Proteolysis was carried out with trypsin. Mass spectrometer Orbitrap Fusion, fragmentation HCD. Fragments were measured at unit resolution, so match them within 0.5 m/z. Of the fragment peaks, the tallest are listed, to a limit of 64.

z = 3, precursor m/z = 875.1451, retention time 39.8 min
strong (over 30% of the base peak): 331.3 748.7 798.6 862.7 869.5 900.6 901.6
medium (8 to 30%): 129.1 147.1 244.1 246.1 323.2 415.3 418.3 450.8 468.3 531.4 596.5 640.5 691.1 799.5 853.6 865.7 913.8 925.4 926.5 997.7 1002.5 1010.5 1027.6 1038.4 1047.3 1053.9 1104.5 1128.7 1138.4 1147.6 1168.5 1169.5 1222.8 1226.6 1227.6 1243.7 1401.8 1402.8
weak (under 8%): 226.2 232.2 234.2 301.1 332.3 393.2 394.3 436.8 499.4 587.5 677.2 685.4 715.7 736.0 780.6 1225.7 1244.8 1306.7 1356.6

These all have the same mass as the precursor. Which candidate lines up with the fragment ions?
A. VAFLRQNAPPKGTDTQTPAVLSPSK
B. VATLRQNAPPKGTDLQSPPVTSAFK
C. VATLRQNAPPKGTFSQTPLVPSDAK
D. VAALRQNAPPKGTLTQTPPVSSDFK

VAFLRQNAPPKGTDTQTPAVLSPSK (A). Matched b and y fragment ions: 26 for A, 5 for B, 3 for C and 3 for D.

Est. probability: 99%
Fragment matches: 129.1 is y1-H2O; 147.1 is y1; 234.2 is y2; 331.3 is y3; 415.3 is b7(2+); 418.3 is y4; 531.4 is y5; 587.5 is b5; 640.5 is b12(2+); 691.1 is b13(2+); 715.7 is b6; 748.7 is b14(2+); 780.6 is y8-H2O; 798.6 is y8; 799.5 is y8 M+1; 853.6 is y17-H2O(2+); 862.7 is y17(2+); 869.5 is precursor-H2O(3+); 900.6 is b8; 901.6 is b8 M+1; 913.8 is b17(2+); 997.7 is b19(2+) or b9; 1027.6 is y10; 1047.3 is b20(2+); 1128.7 is y11; 1147.6 is b22(2+); 1222.8 is b11; 1225.7 is y12-H2O; 1227.6 is y23(2+); 1243.7 is y12; 1244.8 is y12 M+1; 1401.8 is y14; 1402.8 is y14 M+1